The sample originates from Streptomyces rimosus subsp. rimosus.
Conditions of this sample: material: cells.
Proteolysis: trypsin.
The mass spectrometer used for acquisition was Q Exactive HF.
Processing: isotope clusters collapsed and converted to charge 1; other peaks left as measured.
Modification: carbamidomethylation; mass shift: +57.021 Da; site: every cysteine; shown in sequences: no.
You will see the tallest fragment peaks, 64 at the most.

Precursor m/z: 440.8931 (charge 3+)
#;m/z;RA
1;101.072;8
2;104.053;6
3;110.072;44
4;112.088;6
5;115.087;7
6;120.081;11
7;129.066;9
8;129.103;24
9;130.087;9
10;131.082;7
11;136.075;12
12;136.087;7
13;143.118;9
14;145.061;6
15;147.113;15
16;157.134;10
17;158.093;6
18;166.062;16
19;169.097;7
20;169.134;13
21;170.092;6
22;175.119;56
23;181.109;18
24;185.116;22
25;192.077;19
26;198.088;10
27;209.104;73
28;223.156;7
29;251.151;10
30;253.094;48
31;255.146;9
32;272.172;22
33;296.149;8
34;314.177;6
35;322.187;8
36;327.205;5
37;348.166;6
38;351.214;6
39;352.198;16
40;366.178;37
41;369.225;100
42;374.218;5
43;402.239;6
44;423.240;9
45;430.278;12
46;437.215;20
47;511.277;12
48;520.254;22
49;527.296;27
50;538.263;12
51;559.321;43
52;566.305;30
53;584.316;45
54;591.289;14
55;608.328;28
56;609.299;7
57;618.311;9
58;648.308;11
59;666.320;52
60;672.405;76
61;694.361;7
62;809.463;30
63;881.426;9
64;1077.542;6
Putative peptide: DHLATAGAGSAPPR, near certain
Elemental formula: C55H89N19O19; Cleavages seen: 11 of 13; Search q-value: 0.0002; Source protein: Major membrane protein I (mmpI2, A0ABY3YUV1); Protein positions: 209-222; Protein's organism: Streptomyces rimosus; Stretches of unproven order: D1-H2, S10-A11
Assigned peaks:
  101.072 internal AG-CO
  110.072 immonium H
  112.088 immonium R-NH3
  129.066 internal AG
  145.061 internal GS
  158.093 y1-NH3
  169.097 internal AP
  175.119 y1
  185.116 y3²⁺
  223.156 internal HL-CO
  251.151 internal HL
  253.094 b2
  255.146 y2-NH3
  272.172 y2
  296.149 b6-H2O²⁺
  322.187 internal HLA
  348.166 b3-H2O
  351.214 y3-H2O
  352.198 y3-NH3
  366.178 b3
  369.225 y3
  423.240 y4-NH3
  437.215 b4
  520.254 b5-H2O
  527.296 y5
  538.263 b5
  566.305 y6-H2O
  584.316 y6
  591.289 b6-H2O
  609.299 b6
  648.308 b7-H2O
  666.320 b7
  694.361 y8-H2O